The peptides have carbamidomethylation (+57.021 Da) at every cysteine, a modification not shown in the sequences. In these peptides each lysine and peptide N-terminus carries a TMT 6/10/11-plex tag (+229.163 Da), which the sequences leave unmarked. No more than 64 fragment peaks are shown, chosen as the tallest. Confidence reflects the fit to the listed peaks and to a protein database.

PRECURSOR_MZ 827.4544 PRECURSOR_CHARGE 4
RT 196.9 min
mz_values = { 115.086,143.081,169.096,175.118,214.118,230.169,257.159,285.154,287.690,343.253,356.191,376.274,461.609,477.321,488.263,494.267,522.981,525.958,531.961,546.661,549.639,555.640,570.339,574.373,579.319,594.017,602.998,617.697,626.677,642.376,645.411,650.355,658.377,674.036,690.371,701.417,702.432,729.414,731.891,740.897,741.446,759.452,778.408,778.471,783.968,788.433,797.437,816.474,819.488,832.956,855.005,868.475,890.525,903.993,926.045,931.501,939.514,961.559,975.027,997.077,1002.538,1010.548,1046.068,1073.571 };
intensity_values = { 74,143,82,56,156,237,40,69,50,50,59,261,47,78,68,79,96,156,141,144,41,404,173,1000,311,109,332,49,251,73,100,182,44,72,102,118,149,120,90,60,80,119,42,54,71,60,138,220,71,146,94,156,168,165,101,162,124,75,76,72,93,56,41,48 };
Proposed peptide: LGGGAGVGS[+79.9663]GKTLAAAAAAAAAAADGGGAPTK with an M+1 precursor - 0.95
PTMs: phosphorylation on S9 | Molecular formula: C130[13C]12H241N37[15N]3O47P | Share of listed intensity explained: 62% | Bond coverage: 23 of 31 | Protein match: Protein kinase domain-containing protein (CHLRE_14g626466v5, A0A2K3CYC2) | Protein's organism: Chlamydomonas reinhardtii | Observed mass: 3305.788 Da (M+1 peak) | Order not fixed by the main ion series: G2-G6, G8-K11
Interpreted peaks:
376.274 → y(1)
477.321 → y(2)
574.373 → y(3)
287.690 → y(3)²⁺
645.411 → y(4)
702.432 → y(5)
759.452 → y(6)
816.474 → y(7)
931.501 → y(8)
1002.538 → y(9)
1073.571 → y(10)
343.253 → b(1)
642.376 → b(6)
741.446 → b(7)
690.371 → b(11)²⁺
740.897 → b(12)²⁺
797.437 → b(13)²⁺
832.956 → b(14)²⁺
868.475 → b(15)²⁺
903.993 → b(16)²⁺
939.514 → b(17)²⁺
975.027 → b(18)²⁺
1010.548 → b(19)²⁺
1046.068 → b(20)²⁺
731.891 → b(12)-H2O²⁺
788.433 → b(13)-H2O²⁺
783.968 → b(14)-H3PO4²⁺
819.488 → b(15)-H3PO4²⁺
855.005 → b(16)-H3PO4²⁺
890.525 → b(17)-H3PO4²⁺
926.045 → b(18)-H3PO4²⁺
961.559 → b(19)-H3PO4²⁺
997.077 → b(20)-H3PO4²⁺
115.086 → AA-CO internal
143.081 → AA internal
169.096 → AP internal
214.118 → GVG internal
285.154 → GAGV internal
230.169 → tag ion

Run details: Derived from Chlamydomonas reinhardtii. The study asks how the kinase CDKL5 (LF5) is activated by LF2 and how its loss changes cilia in Chlamydomonas. Purified flagella from wild type and lf5 mutant cells, along with CDKL5 mutant and rescued strains, were compared by TMT-labelled proteomics and phosphoproteomics. Each run holds a TMT mix of several strains. The digest was prepared with trypsin. For these spectra the fragmentation method was HCD.